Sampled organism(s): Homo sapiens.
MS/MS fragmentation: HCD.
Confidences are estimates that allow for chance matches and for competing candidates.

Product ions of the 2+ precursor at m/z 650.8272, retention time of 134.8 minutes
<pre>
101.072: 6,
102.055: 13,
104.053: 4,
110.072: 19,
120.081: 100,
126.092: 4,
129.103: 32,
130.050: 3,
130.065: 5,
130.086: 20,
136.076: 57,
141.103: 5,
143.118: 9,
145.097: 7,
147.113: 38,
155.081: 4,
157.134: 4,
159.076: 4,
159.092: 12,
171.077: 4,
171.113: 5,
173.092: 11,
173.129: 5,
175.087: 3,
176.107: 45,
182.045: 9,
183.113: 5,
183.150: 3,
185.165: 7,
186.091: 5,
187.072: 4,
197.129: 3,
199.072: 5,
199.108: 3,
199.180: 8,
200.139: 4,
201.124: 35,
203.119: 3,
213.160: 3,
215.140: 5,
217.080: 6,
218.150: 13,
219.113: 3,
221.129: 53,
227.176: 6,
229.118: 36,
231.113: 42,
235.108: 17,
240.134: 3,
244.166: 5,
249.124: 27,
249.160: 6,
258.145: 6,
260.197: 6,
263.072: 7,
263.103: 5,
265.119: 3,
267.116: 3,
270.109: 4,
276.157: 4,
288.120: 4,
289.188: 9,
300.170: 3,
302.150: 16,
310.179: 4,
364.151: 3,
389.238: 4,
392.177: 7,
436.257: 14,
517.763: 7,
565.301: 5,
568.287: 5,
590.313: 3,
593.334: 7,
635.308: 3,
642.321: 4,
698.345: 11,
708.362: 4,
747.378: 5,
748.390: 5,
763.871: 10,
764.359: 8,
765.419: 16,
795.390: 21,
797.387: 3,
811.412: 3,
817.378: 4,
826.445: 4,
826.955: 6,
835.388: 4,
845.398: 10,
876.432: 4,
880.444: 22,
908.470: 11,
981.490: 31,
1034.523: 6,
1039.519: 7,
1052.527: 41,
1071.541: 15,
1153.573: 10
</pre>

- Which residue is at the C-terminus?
  Lysine, i.e. K.

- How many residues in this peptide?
  It contains 12 residues.

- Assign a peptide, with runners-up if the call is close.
  1. FTATDLSEFAAK - 99%

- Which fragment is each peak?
  120.081 = F immonium; 221.129 = a2; 231.113 = b2-H2O; 1052.527 = y10; 147.113 = y1; 229.118 = internal DL; 201.124 = y2-NH3; 129.103 = y1-H2O; 981.490 = y9; 249.124 = b2; 880.444 = y8; 130.086 = y1-NH3; 302.150 = b3-H2O; 765.419 = y7; 436.257 = y4; 218.150 = y2; 102.055 = E immonium; 173.092 = internal TA; 1153.573 = y11; 289.188 = y3; 145.097 = internal TA-CO; 517.763 = y10-H2O²⁺; 1034.523 = y10-H2O; 217.080 = internal TD; 568.287 = y11-H2O²⁺; 565.301 = y5; 199.072 = internal TD-H2O; 748.390 = y7-NH3; 288.120 = internal ATD; 200.139 = y2-H2O; 155.081 = internal TA-H2O; 270.109 = internal ATD-H2O; 219.113 = internal FA; 364.151 = internal SEF; 635.308 = y6-NH3